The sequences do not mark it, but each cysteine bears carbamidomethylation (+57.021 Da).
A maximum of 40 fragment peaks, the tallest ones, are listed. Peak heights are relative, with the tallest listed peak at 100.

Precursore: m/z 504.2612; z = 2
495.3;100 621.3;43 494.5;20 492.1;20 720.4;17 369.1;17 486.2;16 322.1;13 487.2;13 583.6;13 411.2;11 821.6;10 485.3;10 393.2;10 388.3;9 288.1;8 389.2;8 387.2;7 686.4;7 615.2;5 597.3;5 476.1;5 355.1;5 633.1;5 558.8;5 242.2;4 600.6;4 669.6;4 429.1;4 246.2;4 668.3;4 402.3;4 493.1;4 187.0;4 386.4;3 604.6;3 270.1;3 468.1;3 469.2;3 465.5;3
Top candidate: DATVEVAFR [confident]
Chemical formula: C44H70N12O15
Precursor mass error: -0.5 ppm
Matched intensity: 61%
Backbone bonds with an ion: 5 of 8
Protein: Large ribosomal subunit protein uL1 (rplA, Q06797)
Residues: 39-47
Neutral mass: 1006.508 Da
Peptide ends: one end was not made by the enzyme
Order not shown by the fragments: D1-A2, E5-V6, F8-R9
Assigned peaks:
495.3;100(p-H2O++) 621.3;43(y5) 494.5;20(unassigned) 492.1;20(unassigned) 720.4;17(y6) 369.1;17(b4-H2O) 486.2;16(unassigned) 322.1;13(y2) 487.2;13(unassigned) 583.6;13(unassigned) 411.2;11(y7++) 821.6;10(y7) 485.3;10(unassigned) 393.2;10(y3) 388.3;9(unassigned) 288.1;8(b3) 389.2;8(unassigned) 387.2;7(b4) 686.4;7(b7) 615.2;5(b6) 597.3;5(b6-H2O) 476.1;5(unassigned) 355.1;5(unassigned) 633.1;5(unassigned) 558.8;5(unassigned) 242.2;4(unassigned) 600.6;4(unassigned) 669.6;4(unassigned) 429.1;4(unassigned) 246.2;4(unassigned) 668.3;4(b7-H2O) 402.3;4(unassigned) 493.1;4(unassigned) 187.0;4(b2) 386.4;3(unassigned) 604.6;3(unassigned) 270.1;3(b3-H2O) 468.1;3(unassigned) 469.2;3(unassigned) 465.5;3(unassigned)

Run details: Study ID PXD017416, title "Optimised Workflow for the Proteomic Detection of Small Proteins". This sample is of Bacillus subtilis subsp. subtilis str. 168 origin. Digestion was done with trypsin. Note that fragmentation was by CID. Low-resolution MS/MS; allow 0.5 m/z on fragment masses.